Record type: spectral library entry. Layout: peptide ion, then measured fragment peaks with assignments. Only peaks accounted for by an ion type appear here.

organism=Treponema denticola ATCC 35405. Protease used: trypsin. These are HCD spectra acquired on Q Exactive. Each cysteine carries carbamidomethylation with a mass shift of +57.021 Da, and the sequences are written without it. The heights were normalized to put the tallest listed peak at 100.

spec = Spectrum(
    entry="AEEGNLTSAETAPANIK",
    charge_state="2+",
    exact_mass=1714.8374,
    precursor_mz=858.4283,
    mz=[542.330, 283.139, 201.087, 1102.576, 1001.527, 173.092, 613.368, 283.103, 396.228, 714.416, 301.115, 525.304, 374.240, 914.496, 484.168, 843.462, 147.113, 129.102, 172.072, 357.214, 169.097, 614.279, 200.139, 228.135, 501.195, 330.130, 130.086, 260.197, 445.278, 285.156, 1215.662, 316.115, 259.092, 240.134, 241.082, 386.204, 298.103, 389.167],
    intensity=[100, 36, 30, 25, 23, 22, 19, 18, 17, 15, 15, 14, 14, 13, 11, 11, 9, 9, 8, 7, 6, 6, 6, 5, 5, 5, 5, 5, 5, 5, 5, 4, 4, 4, 4, 4, 4, 3],
    ann=["y5", "internal-PAN", "b2", "y11", "y10", "a2", "y6", "internal-EGN-H2O", "internal-PANI", "y7", "internal-EGN", "y5-NH3", "y3", "y9", "b5-NH3", "y8", "y1", "y1-H2O", "internal-GN", "y3-NH3", "internal-AP", "b6", "internal-NL-CO", "internal-NL", "b5", "b3", "y1-NH3", "y2", "y4", "internal-GNL", "y12", "internal-EEG", "internal-EE", "internal-APA", "internal-EE-H2O", "internal-GNLT", "internal-EEG-H2O", "internal-TSAE"]
)
Posterior probability: 99%

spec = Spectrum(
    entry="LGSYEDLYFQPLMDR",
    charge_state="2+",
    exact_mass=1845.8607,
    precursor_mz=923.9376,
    mz=[136.076, 631.324, 175.119, 1069.514, 906.451, 223.108, 171.113, 1182.600, 1297.626, 258.145, 408.141, 614.298, 293.113, 120.081, 211.144, 759.382, 240.135, 251.103, 742.359, 457.211, 421.186, 183.149, 245.076, 290.146, 404.159, 265.118, 358.162, 229.118, 201.124, 273.119, 143.118, 741.372, 277.156, 158.093, 276.134, 392.184, 647.266, 249.160, 495.170, 437.167, 226.119, 665.275],
    intensity=[100, 81, 80, 61, 60, 34, 28, 27, 26, 24, 23, 22, 20, 19, 19, 18, 16, 16, 16, 12, 12, 12, 11, 10, 10, 9, 9, 8, 8, 8, 8, 8, 7, 7, 7, 7, 7, 7, 7, 6, 6, 6],
    ann=["Imm-Y", "y5", "y1", "y8", "y7", "internal-SY-CO", "b2", "y9", "y10", "b3", "internal-YED", "y5-NH3", "internal-YE", "Imm-F", "internal-PL", "y6", "b3-H2O", "internal-SY", "y6-NH3", "internal-PLMD", "y3", "internal-PL-CO", "internal-ED", "y2", "y3-NH3", "internal-YE-CO", "internal-EDL", "internal-DL", "internal-DL-CO", "y2-NH3", "a2", "y6-H2O", "internal-LY", "y1-NH3", "internal-FQ", "internal-DLY", "b6-H2O", "internal-LY-CO", "internal-SYED", "internal-GSYE", "internal-QP", "b6"]
)
Posterior probability: 99%